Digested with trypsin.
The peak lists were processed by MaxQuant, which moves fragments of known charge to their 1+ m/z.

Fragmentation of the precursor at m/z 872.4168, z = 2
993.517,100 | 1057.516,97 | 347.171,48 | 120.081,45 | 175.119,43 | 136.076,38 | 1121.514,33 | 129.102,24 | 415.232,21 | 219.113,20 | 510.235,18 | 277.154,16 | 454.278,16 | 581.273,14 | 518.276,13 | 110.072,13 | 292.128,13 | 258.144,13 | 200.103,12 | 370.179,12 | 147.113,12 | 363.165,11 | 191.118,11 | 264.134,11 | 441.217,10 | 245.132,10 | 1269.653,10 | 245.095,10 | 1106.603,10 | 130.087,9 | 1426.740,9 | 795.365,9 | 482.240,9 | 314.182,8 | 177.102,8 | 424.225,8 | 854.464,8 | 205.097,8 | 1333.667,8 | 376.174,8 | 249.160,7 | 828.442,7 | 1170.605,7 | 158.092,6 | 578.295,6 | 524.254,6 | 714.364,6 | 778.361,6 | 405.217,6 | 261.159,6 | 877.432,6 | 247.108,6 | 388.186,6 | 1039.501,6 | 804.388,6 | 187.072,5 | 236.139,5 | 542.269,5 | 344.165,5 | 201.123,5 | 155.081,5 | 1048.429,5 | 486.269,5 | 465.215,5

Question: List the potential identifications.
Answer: {"FAQYLPM(+15.99)VMEPVM(+15.99)R": 0.95}

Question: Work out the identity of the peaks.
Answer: [(1057.516, "y9-CH4SO"), (347.171, "b3"), (120.081, "imm(F)"), (175.119, "y1"), (136.076, "imm(Y)"), (1121.514, "y9"), (219.113, "b2"), (510.235, "b4"), (454.278, "y4-CH4SO"), (518.276, "y4"), (363.165, "AQY internal"), (191.118, "a2"), (482.240, "a4"), (1333.667, "y11-CH4SO"), (1170.605, "y10-CH4SO"), (158.092, "y1-NH3"), (714.364, "y6-CH4SO"), (778.361, "y6"), (877.432, "y7"), (344.165, "PM(+15.99)V internal")]